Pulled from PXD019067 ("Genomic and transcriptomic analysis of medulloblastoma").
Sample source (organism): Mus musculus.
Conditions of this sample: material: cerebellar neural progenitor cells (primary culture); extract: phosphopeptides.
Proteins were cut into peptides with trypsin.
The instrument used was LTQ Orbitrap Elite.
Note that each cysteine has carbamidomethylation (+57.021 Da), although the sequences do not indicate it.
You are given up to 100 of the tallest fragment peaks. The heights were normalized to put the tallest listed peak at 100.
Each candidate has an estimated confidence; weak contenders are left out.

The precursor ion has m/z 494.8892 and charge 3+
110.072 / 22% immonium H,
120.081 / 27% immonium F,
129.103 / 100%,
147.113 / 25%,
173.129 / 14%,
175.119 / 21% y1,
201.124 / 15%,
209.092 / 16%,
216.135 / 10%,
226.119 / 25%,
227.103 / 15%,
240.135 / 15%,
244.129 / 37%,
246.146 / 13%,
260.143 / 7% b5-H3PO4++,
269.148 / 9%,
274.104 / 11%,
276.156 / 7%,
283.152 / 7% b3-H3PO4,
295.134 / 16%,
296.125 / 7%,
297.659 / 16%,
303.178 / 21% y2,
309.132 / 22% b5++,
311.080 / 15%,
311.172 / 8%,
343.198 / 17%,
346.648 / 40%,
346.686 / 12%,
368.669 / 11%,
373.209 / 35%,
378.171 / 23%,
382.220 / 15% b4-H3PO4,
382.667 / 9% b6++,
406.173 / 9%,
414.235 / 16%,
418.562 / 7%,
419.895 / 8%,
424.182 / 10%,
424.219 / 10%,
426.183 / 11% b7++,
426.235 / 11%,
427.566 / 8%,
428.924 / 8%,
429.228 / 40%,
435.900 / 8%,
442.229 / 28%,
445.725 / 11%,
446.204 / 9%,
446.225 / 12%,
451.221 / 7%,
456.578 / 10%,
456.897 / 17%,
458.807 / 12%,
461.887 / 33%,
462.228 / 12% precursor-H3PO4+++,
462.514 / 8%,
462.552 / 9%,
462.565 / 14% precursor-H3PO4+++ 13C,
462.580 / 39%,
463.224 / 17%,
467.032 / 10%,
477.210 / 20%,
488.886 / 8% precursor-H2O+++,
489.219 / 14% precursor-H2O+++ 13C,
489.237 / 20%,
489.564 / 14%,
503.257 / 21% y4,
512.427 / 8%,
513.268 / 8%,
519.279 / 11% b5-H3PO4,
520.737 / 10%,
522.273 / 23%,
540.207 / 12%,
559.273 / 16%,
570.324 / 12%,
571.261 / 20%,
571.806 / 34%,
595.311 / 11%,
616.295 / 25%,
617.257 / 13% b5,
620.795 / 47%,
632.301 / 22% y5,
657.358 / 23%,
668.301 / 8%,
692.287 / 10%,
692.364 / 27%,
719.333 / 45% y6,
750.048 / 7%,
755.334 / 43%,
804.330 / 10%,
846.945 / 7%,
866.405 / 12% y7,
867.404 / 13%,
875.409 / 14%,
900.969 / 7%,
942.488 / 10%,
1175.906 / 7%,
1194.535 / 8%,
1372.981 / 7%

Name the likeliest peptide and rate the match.
- GRS(+79.97)VHFSEAEQR - 0.99

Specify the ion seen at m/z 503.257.
That peak, m/z 503.257, is y4: the last 4 residues (AEQR), charge 1+.

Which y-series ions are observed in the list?
y1, y2, y4, y5, y6 and y7.

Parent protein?
DNA replication licensing factor MCM7 (Mcm7, Q61881), residues 672 to 683.

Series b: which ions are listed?
b5, b6 and b7.